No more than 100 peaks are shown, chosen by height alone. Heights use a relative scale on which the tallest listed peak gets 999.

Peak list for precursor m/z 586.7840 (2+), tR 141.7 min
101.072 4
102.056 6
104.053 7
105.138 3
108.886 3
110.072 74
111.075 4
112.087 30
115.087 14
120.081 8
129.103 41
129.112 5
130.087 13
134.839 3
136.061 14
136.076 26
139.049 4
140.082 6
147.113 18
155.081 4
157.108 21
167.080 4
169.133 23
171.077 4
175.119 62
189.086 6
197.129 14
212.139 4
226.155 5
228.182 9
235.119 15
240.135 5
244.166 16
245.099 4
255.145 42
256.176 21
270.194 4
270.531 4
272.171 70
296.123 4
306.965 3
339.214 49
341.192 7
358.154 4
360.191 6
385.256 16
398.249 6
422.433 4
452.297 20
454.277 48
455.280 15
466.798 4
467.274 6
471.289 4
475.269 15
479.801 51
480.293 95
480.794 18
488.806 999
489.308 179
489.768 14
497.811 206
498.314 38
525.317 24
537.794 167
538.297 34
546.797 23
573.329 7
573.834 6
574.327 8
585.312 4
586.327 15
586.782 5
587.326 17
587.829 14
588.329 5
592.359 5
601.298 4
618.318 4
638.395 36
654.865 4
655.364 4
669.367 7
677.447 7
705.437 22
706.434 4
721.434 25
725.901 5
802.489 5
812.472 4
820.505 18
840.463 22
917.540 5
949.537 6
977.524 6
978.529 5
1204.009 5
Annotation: {"112.087": "immonium R-NH3", "129.112": "a1", "157.108": "y1-H2O", "175.119": "y1", "228.182": "a2", "255.145": "y2-NH3", "256.176": "b2", "272.171": "y2", "339.214": "b3-H3PO4", "385.256": "y3", "452.297": "b4-H3PO4", "454.277": "y4-H3PO4", "455.280": "y4-H3PO4 isotope", "525.317": "y5-H3PO4", "537.794": "precursor-H3PO4++", "538.297": "precursor-H3PO4++ isotope", "586.782": "precursor++", "638.395": "y6-H3PO4"}
Assignment: RVT[Phospho]IAS[Phospho]LPR
Confidence: firm, 99%
PTMs: phosphorylation on T3 and phosphorylation on S6
Calculated monoisotopic mass: 1171.5516 Da
Precursor error: +1.6 ppm
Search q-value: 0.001
Neutral mass: 1171.553 Da
Stretches of unproven order: R1-V2, T3-S6

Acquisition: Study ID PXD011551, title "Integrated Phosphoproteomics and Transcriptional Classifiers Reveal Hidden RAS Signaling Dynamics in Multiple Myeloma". The specimen is from Homo sapiens. Sample conditions: health: multiple myeloma; strain: AMO-1; extract: phosphopeptide enrichment (Fe3+-IMAC). Proteins were subjected to digestion with trypsin. How were the spectra acquired? On Q Exactive Plus, using HCD.